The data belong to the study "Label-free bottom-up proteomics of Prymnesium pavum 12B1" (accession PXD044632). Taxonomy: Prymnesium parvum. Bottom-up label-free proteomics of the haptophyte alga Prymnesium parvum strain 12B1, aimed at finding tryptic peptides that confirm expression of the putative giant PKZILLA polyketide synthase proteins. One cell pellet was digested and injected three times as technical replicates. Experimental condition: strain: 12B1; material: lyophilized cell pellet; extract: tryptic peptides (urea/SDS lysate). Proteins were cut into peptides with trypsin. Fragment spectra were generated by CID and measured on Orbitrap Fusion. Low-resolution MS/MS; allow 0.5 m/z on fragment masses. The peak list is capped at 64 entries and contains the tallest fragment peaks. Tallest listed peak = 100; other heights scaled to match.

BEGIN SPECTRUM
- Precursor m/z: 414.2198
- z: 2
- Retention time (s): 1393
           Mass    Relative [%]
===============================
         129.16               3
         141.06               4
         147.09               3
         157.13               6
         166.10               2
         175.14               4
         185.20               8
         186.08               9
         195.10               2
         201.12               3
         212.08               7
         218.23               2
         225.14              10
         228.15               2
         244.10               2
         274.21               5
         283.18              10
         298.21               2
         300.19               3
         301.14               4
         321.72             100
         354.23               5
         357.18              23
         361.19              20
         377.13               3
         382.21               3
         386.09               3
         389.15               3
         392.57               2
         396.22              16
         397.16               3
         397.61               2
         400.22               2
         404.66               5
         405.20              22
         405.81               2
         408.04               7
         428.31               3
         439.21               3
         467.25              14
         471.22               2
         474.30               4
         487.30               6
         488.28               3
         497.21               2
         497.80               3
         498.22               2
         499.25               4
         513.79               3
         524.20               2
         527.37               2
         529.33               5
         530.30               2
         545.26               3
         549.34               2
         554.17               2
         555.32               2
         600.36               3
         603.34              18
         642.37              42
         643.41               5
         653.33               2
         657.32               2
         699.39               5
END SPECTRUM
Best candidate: GGAPALGER
Estimated confidence: almost certain, 99%
Modifications: none | Source protein: Pyridine nucleotide-disulphide oxidoreductase N-terminal domain-containing protein (AB1Y20_012931, A0AB34IL99) | Residues: 171-179 | Precursor neutral mass: 826.425 Da
Assignments:
mz,ion
175.14,y1
361.19,y3
474.30,y4
545.26,y5
642.37,y6
321.72,y6^2+
357.18,y7^2+
186.08,b3
283.18,b4
354.23,b5
467.25,b6
524.20,b7
653.33,b8
157.13,y1-H2O
405.20,precursor-H2O^2+
643.41,y6 13C